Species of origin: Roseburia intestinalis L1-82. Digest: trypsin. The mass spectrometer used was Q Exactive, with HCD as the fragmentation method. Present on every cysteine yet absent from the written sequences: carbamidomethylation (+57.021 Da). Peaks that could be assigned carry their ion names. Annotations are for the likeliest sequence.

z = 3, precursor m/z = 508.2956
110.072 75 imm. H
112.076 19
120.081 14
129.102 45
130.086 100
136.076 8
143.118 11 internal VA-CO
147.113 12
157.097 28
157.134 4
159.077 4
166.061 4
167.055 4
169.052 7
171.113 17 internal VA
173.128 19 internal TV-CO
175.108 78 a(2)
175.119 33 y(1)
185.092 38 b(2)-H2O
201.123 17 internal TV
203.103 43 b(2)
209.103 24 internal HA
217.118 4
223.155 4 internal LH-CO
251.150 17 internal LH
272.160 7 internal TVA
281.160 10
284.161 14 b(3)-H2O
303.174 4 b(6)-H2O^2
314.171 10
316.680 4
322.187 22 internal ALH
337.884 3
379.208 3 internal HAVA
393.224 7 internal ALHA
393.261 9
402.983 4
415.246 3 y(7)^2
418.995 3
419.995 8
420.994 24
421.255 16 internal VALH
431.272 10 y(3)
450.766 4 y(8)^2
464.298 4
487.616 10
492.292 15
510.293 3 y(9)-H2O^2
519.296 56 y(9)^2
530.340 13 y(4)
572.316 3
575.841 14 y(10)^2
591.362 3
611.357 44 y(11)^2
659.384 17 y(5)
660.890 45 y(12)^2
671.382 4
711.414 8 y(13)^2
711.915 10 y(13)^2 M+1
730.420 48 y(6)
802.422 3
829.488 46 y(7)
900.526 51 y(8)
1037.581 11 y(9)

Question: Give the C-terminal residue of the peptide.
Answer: R, that is, arginine.

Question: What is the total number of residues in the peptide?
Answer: The peptide is 14 residues long.

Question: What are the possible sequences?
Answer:
  TTVALHAVAEVQKR | 99%